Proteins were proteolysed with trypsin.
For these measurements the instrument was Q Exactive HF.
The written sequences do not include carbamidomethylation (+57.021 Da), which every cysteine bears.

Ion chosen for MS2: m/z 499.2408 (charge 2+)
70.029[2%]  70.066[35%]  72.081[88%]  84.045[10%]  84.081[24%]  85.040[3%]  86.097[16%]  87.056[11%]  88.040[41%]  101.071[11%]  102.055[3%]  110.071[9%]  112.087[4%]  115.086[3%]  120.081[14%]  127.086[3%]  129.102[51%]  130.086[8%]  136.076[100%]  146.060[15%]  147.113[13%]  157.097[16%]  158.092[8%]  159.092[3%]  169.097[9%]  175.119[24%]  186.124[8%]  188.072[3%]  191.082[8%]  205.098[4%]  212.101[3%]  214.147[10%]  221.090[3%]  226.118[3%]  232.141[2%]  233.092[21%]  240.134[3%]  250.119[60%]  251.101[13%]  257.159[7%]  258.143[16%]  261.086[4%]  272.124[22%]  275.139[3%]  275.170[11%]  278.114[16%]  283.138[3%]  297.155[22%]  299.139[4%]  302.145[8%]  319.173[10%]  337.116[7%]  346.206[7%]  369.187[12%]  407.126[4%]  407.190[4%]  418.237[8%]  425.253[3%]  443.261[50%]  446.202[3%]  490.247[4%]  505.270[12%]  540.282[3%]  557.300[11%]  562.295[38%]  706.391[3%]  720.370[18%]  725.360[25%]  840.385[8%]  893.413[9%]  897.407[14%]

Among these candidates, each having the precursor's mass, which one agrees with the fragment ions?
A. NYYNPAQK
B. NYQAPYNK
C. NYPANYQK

A = NYYNPAQK.

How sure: near certain
Peaks accounted for:
70.066 → imm(P)
84.045 → imm(Q-17)
84.081 → imm(K-17)
87.056 → a1
101.071 → imm(Q)
129.102 → y1-18
130.086 → y1-17
136.076 → imm(Y)
147.113 → y1
250.119 → a2
257.159 → y2-18
258.143 → y2-17
261.086 → b2-17
275.170 → y2
278.114 → b2
283.138 → int NPA
297.155 → int PAQ
346.206 → y3
425.253 → y4-18
443.261 → y4
446.202 → int YNPA
540.282 → y5-17
557.300 → y5
720.370 → y6